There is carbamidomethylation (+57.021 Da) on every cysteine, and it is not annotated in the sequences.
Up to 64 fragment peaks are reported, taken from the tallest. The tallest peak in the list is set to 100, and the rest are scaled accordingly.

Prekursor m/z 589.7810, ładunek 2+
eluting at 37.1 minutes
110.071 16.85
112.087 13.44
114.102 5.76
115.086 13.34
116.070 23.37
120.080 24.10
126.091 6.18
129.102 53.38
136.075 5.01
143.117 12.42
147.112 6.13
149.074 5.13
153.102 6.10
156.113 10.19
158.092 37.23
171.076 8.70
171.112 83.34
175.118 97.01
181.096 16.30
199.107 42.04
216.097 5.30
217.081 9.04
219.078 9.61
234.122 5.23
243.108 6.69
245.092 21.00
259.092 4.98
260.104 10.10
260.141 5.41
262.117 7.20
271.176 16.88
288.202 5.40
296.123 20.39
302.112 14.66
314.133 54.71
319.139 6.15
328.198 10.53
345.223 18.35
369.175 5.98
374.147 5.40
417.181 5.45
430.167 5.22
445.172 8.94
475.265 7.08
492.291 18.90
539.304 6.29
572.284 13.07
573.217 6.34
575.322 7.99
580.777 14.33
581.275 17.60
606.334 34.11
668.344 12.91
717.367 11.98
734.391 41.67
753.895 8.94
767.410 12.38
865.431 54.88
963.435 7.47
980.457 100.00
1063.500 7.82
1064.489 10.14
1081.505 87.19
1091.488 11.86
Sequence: PTDMQNFGLR (0.99)
Elemental formula: C50H79N15O16S | Calculated monoisotopic mass: 1177.5550 Da | Mass error: -6.4 ppm | Protein: SWI/SNF complex subunit SMARCC2 (SMARCC2, Q8TAQ2) | Position in protein: 569-578 | Neutral mass: 1177.547 Da
Peaks accounted for: 175.118 y1+, 288.202 y2+, 345.223 y3+, 492.291 y4+, 606.334 y5+, 734.391 y6+, 865.431 y7+, 980.457 y8+, 1081.505 y9+, 199.107 b2+, 314.133 b3+, 445.172 b4+, 158.092 y1-NH3+, 271.176 y2-NH3+, 328.198 y3-NH3+, 475.265 y4-NH3+, 717.367 y6-NH3+, 963.435 y8-NH3+, 1063.500 y9-H2O+, 181.096 b2-H2O+, 296.123 b3-H2O+, 171.112 a2+, 417.181 a4+, 580.777 prec-H2O++, 217.081 internal TD, 234.122 internal NF-CO, 243.108 internal QN, 260.104 internal MQ, 262.117 internal NF, 319.139 internal NFG, 374.147 internal MQN, 112.087 R-NH3 immonium, 120.080 F immonium, 581.275 prec-H2O++ 13C

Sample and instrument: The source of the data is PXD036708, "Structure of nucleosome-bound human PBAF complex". Sample origin: Homo sapiens. Proteins were subjected to digestion with trypsin. Instrument: Q Exactive, HCD.